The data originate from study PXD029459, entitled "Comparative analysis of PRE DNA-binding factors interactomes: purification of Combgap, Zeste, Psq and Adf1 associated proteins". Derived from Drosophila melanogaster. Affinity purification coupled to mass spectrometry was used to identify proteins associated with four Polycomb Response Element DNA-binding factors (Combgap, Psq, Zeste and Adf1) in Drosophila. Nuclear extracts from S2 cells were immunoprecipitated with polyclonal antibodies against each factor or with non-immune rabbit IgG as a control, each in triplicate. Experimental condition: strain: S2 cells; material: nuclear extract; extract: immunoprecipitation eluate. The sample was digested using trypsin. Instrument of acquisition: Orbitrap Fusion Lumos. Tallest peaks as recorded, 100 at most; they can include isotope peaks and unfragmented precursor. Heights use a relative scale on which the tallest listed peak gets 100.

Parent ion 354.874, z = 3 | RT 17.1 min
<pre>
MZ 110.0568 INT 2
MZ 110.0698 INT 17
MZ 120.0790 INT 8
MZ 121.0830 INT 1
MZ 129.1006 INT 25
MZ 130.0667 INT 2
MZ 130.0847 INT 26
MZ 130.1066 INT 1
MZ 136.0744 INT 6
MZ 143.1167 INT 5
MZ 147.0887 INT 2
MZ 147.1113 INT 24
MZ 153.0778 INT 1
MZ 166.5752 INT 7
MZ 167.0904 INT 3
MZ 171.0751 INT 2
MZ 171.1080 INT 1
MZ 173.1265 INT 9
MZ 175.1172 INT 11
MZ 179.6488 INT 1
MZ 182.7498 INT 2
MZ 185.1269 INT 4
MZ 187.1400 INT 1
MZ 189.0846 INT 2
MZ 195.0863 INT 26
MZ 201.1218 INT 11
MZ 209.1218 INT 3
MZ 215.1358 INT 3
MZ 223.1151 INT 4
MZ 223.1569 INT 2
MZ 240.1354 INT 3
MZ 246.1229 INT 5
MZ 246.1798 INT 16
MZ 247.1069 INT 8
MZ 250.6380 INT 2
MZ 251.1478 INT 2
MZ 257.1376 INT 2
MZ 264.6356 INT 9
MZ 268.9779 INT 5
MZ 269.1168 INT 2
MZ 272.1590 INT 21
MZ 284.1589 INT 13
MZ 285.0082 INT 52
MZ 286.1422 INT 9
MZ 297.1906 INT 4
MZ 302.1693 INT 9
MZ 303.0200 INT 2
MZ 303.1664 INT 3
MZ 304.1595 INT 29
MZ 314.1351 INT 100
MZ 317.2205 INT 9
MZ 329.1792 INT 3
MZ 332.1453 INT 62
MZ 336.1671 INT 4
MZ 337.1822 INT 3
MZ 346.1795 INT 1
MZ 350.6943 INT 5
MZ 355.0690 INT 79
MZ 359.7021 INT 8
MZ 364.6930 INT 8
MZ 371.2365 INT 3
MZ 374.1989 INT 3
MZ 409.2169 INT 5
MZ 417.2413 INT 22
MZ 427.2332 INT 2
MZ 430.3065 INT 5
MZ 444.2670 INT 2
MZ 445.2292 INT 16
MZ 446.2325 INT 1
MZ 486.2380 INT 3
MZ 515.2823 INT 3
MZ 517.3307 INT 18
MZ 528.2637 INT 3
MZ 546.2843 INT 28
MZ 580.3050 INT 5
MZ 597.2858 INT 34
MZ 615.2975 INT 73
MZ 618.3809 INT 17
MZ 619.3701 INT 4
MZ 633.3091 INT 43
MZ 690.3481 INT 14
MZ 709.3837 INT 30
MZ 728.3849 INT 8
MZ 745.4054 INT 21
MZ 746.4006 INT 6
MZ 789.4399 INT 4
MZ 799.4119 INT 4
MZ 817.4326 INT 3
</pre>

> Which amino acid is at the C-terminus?
The residue is lysine (K).

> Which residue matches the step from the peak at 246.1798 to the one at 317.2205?
That is a gap of 71.0407, so it matches alanine (A) (residue mass 71.0371).

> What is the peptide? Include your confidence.
HGHITSLAVK
Certainty: 0.99

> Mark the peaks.
314.14 b3-H2O
615.30 b6-H2O
332.15 b3
633.31 b6
546.28 b5
195.09 b2
130.08 y1-NH3
129.10 y1-H2O
147.11 y1
272.16 int. SLA
517.33 y5
110.07 imm H
618.38 y6
445.23 b4
246.18 y2
284.16 int. ITS-H2O
201.12 int. SL
317.22 y3
173.13 int. SL-CO
302.17 int. ITS
264.64 b5-H2O(2+)
728.38 b7-H2O
364.69 b7-H2O(2+)
166.58 b3(2+)
409.22 b8(2+)
430.31 y4
799.41 b8-H2O
185.13 int. LA
223.12 b4(2+)
817.43 b8
528.26 b5-H2O
167.09 a2
251.15 int. HI
189.08 int. TS
171.08 int. TS-H2O
446.23 b4+i

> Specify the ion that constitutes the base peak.
The peak at m/z 314.1351 belongs to b3-H2O, i.e. the first 3 residues (HGH), charge 1+ after loss of water.

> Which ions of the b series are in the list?
b2, b3, b4, b5, b6 and b8.

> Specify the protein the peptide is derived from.
N-terminal amino-acid N(alpha)-acetyltransferase NatA (vnc, Q9VT75), residues 71 to 80.

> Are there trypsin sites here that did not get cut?
No missed sites.